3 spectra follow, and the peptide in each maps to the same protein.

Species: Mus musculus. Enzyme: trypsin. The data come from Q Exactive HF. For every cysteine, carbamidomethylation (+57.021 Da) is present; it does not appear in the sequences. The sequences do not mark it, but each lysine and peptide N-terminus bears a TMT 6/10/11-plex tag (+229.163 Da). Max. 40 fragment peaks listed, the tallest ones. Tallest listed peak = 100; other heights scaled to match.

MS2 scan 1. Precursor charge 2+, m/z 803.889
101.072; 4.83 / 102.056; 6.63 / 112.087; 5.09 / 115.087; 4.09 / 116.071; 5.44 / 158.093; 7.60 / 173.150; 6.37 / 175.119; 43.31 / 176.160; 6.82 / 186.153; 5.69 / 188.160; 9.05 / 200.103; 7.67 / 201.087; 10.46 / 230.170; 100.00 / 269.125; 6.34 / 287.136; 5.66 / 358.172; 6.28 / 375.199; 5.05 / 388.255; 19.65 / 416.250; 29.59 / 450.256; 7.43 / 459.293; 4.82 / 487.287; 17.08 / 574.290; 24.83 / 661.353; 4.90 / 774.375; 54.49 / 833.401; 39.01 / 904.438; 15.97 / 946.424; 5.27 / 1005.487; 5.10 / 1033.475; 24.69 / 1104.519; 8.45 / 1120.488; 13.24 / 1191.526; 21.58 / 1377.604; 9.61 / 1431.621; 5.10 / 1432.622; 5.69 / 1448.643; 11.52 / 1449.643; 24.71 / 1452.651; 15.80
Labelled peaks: 230.170 is intact tag, 774.375 is y7, 175.119 is y1, 833.401 is b6, 416.250 is b1, 574.290 is y5, 1033.475 is b8, 1191.526 is y12, 388.255 is a1, 487.287 is b2, 904.438 is b7, 1120.488 is y11, 201.087 is internal-AE, 1104.519 is b9, 200.103 is internal-AQ, 158.093 is y1-NH3, 102.056 is immonium E, 358.172 is y3-NH3, 287.136 is y2-NH3, 946.424 is y9, 1005.487 is a8, 112.087 is immonium R-NH3, 375.199 is y3, 661.353 is b4, 101.072 is immonium Q, 459.293 is a2
Best match: WASSGDAEAQAER 99%

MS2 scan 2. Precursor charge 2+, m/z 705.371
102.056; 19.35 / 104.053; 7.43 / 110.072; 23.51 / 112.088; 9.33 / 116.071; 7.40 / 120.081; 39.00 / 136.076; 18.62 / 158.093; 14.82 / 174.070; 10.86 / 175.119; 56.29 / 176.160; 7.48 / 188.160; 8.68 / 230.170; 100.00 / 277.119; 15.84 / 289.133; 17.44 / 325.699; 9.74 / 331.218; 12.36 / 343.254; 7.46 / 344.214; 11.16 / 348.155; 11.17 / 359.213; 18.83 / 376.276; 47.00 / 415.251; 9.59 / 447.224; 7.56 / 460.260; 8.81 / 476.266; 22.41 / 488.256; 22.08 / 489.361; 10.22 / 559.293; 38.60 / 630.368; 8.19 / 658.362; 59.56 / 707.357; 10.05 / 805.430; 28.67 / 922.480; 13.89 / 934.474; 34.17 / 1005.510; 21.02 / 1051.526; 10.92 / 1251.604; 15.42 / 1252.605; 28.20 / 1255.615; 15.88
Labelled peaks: 230.170 is intact tag, 658.362 is b4, 175.119 is y1, 120.081 is immonium F, 559.293 is b3, 934.474 is b6, 805.430 is b5, 476.266 is y4, 488.256 is b2, 1005.510 is b7, 102.056 is immonium E, 359.213 is b1, 289.133 is y2-NH3, 277.119 is internal-FE, 158.093 is y1-NH3, 922.480 is y8, 331.218 is a1, 348.155 is internal-FEA, 1051.526 is y9, 112.088 is immonium R-NH3, 460.260 is a2, 630.368 is a4, 447.224 is internal-EAVF, 104.053 is immonium M
Best match: EEAVFEAVMR 99%

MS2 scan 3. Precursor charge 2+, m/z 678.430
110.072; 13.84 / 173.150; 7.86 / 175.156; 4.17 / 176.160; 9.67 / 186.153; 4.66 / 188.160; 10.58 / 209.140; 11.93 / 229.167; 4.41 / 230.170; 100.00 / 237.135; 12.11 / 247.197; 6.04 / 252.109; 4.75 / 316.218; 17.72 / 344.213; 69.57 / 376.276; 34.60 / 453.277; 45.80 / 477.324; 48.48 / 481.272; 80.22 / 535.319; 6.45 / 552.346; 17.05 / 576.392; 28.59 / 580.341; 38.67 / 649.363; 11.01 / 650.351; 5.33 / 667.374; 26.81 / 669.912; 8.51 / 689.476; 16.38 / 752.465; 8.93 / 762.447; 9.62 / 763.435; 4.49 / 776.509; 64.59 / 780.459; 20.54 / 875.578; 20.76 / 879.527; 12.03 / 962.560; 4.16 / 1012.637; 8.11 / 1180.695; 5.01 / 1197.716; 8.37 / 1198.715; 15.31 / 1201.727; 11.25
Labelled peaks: 230.170 is intact tag, 481.272 is b2, 344.213 is b1, 776.509 is y5, 477.324 is y2, 453.277 is a2, 580.341 is b3, 376.276 is y1, 576.392 is y3, 667.374 is b4, 875.578 is y6, 780.459 is b5, 316.218 is a1, 552.346 is a3, 689.476 is y4, 110.072 is immonium H, 237.135 is internal-HV, 879.527 is b6, 209.140 is internal-HV-CO, 649.363 is b4-H2O, 762.447 is b5-H2O, 752.465 is a5, 669.912 is p-NH3²⁺, 1012.637 is y7, 650.351 is b4-NH3, 763.435 is b5-NH3, 962.560 is b7-H2O
Best match: NHVSLVTK 99%

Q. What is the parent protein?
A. Kelch-like protein 40 (Klhl40, Q9D783).

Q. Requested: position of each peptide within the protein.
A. EEAVFEAVMR (191-200), WASSGDAEAQAER (201-213), NHVSLVTK (350-357).

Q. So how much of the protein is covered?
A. That is 31 of 621 residues, so 5%.